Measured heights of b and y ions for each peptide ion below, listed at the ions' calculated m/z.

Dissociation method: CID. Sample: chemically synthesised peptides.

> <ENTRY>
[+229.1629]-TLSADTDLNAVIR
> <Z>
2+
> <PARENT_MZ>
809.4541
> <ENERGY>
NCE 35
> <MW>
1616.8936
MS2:
  288.203 = 1 [y2]
  331.218 = 17 [b1]
  343.221 = 4 [y6^2+]
  387.271 = 3 [y3]
  444.302 = 13 [b2]
  458.309 = 5 [y4]
  531.334 = 16 [b3]
  544.291 = 2 [y10^2+]
  572.352 = 7 [y5]
  587.807 = 2 [y11^2+]
  602.371 = 13 [b4]
  644.349 = 2 [y12^2+]
  685.436 = 100 [y6]
  717.398 = 86 [b5]
  818.446 = 6 [b6]
  901.510 = 67 [y8]
  933.473 = 86 [b7]
  1016.537 = 13 [y9]
  1046.557 = 7 [b8]
  1087.574 = 16 [y10]
  1160.600 = 7 [b9]
  1174.606 = 25 [y11]
  1231.637 = 9 [b10]
  1287.690 = 20 [y12]
  1330.705 = 11 [b11]
  1443.789 = 12 [b12]

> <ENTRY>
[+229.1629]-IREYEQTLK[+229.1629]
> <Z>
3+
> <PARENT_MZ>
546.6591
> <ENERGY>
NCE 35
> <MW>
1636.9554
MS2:
  250.181 = 6 [b2^2+]
  295.707 = 1 [y3^2+]
  314.703 = 22 [b3^2+]
  343.254 = 7 [b1]
  359.737 = 3 [y4^2+]
  376.276 = 100 [y1]
  396.234 = 15 [b4^2+]
  460.756 = 69 [b5^2+]
  489.360 = 72 [y2]
  499.355 = 6 [b2]
  505.790 = 3 [y6^2+]
  524.785 = 86 [b6^2+]
  570.311 = 1 [y7^2+]
  575.309 = 35 [b7^2+]
  590.407 = 69 [y3]
  628.398 = 3 [b3]
  631.851 = 24 [b8^2+]
  648.361 = 4 [y8^2+]
  718.466 = 42 [y4]
  791.461 = 3 [b4]
  847.509 = 6 [y5]
  920.504 = 10 [b5]
  1010.572 = 7 [y6]
  1048.562 = 6 [b6]
  1139.615 = 3 [y7]
  1149.610 = 3 [b7]
  1262.694 = 4 [b8]

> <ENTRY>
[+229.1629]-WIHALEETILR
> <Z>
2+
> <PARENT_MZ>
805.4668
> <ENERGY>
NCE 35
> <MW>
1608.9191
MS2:
  288.203 = 3 [y2]
  401.287 = 2 [y3]
  416.250 = 61 [b1]
  425.760 = 4 [b5^2+]
  472.774 = 1 [y8^2+]
  490.282 = 15 [b6^2+]
  502.335 = 30 [y4]
  529.334 = 52 [b2]
  541.304 = 5 [y9^2+]
  554.803 = 12 [b7^2+]
  597.846 = 5 [y10^2+]
  605.327 = 23 [b8^2+]
  631.377 = 37 [y5]
  661.869 = 6 [b9^2+]
  666.393 = 28 [b3]
  718.411 = 16 [b10^2+]
  737.430 = 22 [b4]
  760.420 = 25 [y6]
  850.514 = 16 [b5]
  873.504 = 23 [y7]
  944.541 = 48 [y8]
  979.556 = 29 [b6]
  1081.600 = 100 [y9]
  1108.599 = 21 [b7]
  1194.684 = 62 [y10]
  1209.646 = 4 [b8]
  1322.731 = 4 [b9]
  1435.815 = 17 [b10]

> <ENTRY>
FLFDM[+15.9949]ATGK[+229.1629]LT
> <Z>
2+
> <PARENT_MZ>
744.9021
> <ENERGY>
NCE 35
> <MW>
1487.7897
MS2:
  233.150 = 2 [y2]
  261.160 = 2 [b2]
  408.228 = 2 [b3]
  410.260 = 1 [y6^2+]
  483.778 = 1 [y7^2+]
  523.255 = 7 [b4]
  541.292 = 3 [y8^2+]
  590.407 = 7 [y3]
  614.826 = 21 [y9^2+]
  628.831 = 51 [b9^2+]
  647.429 = 16 [y4]
  670.291 = 10 [b5]
  671.368 = 10 [y10^2+]
  685.373 = 100 [b10^2+]
  748.477 = 2 [y5]
  819.514 = 8 [y6]
  842.375 = 4 [b7]
  899.397 = 3 [b8]
  966.549 = 5 [y7]
  1081.576 = 6 [y8]
  1228.645 = 2 [y9]

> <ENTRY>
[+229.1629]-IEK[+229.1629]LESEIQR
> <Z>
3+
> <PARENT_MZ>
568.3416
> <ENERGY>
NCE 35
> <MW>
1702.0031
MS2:
  175.119 = 7 [y1]
  303.178 = 1 [y2]
  343.254 = 4 [b1]
  415.281 = 10 [b3^2+]
  416.262 = 23 [y3]
  471.823 = 11 [b4^2+]
  472.297 = 12 [b2]
  536.344 = 40 [b5^2+]
  545.304 = 3 [y4]
  579.860 = 11 [b6^2+]
  616.364 = 16 [y8^2+]
  632.336 = 22 [y5]
  644.382 = 100 [b7^2+]
  680.885 = 24 [y9^2+]
  700.924 = 41 [b8^2+]
  761.379 = 5 [y6]
  764.953 = 55 [b9^2+]
  874.463 = 5 [y7]
  1400.840 = 1 [b8]

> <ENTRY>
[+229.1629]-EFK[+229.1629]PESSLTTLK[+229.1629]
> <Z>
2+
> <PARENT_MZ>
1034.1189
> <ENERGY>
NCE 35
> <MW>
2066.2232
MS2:
  359.213 = 8 [b1]
  376.276 = 21 [y1]
  489.360 = 13 [y2]
  489.805 = 3 [y7^2+]
  506.281 = 8 [b2]
  588.837 = 1 [b6^2+]
  590.407 = 15 [y3]
  632.353 = 4 [b7^2+]
  688.895 = 6 [b8^2+]
  691.455 = 14 [y4]
  739.419 = 6 [b9^2+]
  781.482 = 18 [y10^2+]
  789.943 = 6 [b10^2+]
  804.539 = 7 [y5]
  846.485 = 8 [b11^2+]
  855.016 = 57 [y11^2+]
  863.539 = 78 [b3]
  891.571 = 11 [y6]
  960.592 = 4 [b4]
  978.603 = 26 [y7]
  1089.635 = 19 [b5]
  1107.646 = 2 [y8]
  1176.667 = 8 [b6]
  1204.699 = 100 [y9]
  1263.698 = 6 [b7]
  1376.783 = 10 [b8]
  1477.830 = 6 [b9]
  1561.957 = 8 [y10]
  1578.878 = 8 [b10]
  1691.962 = 11 [b11]
  1709.025 = 4 [y11]

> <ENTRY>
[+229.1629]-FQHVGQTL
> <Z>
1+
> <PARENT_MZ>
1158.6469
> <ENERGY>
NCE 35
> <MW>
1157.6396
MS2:
  377.239 = 6 [b1]
  505.297 = 31 [b2]
  642.356 = 81 [b3]
  654.357 = 17 [y6]
  741.424 = 100 [b4]
  782.416 = 3 [y7]
  798.446 = 25 [b5]
  926.505 = 82 [b6]
  1027.552 = 26 [b7]

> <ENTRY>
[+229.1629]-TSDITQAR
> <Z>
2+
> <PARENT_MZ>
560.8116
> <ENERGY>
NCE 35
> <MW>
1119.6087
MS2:
  175.119 = 7 [y1]
  246.156 = 2 [y2]
  331.218 = 6 [b1]
  374.215 = 6 [y3]
  418.250 = 3 [b2]
  475.262 = 6 [y4]
  533.277 = 100 [b3]
  588.346 = 94 [y5]
  646.361 = 21 [b4]
  703.373 = 6 [y6]
  747.409 = 14 [b5]
  790.405 = 15 [y7]
  875.467 = 16 [b6]
  946.504 = 17 [b7]